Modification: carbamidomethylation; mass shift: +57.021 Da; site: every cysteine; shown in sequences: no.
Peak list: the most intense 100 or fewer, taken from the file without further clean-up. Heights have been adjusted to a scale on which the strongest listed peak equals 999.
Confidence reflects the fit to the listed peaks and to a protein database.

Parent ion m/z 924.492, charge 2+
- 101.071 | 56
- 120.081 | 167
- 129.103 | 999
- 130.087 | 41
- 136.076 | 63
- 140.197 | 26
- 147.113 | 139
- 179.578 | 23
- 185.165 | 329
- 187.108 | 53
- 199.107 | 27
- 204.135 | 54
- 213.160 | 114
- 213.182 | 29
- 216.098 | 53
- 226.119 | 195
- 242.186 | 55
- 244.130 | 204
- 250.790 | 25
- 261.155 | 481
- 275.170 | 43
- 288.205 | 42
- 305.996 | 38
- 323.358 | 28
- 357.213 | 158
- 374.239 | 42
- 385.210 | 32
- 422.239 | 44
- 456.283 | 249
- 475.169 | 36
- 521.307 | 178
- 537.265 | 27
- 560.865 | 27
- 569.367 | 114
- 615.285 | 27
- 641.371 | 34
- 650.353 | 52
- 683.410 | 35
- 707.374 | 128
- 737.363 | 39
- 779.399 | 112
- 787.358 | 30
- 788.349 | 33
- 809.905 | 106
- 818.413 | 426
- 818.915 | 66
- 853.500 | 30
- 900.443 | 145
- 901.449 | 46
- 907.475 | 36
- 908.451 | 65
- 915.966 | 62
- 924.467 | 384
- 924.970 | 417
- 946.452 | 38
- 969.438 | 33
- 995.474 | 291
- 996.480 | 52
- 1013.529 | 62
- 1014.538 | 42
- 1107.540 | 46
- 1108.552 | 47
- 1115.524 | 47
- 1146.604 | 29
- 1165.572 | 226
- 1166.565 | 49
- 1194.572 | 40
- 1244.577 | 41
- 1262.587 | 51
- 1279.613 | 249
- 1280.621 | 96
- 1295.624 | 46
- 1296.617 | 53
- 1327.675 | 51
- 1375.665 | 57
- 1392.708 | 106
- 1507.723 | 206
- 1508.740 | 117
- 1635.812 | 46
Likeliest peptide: VIKDLNGLSEEEFINK
How sure: 0.99
Also possible: nothing close
Calculated mass: 1846.9676 Da | Intensity explained: 66% | Backbone bonds with an ion: 14 of 15 | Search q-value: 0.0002 | Measured neutral mass: 1846.969 Da
Peak labels:
129.103: y1-H2O
261.155: y2
818.413: y14^2
185.165: a2
995.474: y8
456.283: b4
1279.613: y11
1165.572: y10
1507.723: y13
244.130: y2-NH3
521.307: y4
120.081: F immonium
357.213: y3-NH3
147.113: y1
213.160: b2
569.367: b5
779.399: y6
1392.708: y12
809.905: y14-NH3^2
1280.621: y11 isotope
818.915: y14^2 isotope
908.451: y7
915.966: prec-NH3^2
1375.665: y12-NH3
242.186: int(IK)
650.353: y5
996.480: y8 isotope
1327.675: b12
1262.587: y11-NH3
1108.552: y9
1635.812: y14
374.239: y3
130.087: y1-NH3
475.169: int(SEEE)
683.410: b6

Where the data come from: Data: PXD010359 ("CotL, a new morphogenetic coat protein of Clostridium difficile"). The sample material stems from Clostridioides difficile 630. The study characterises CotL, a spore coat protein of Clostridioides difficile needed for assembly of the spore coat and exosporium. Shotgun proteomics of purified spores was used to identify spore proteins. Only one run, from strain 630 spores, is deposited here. Proteolysis was carried out with trypsin. These are HCD spectra acquired on Q Exactive HF.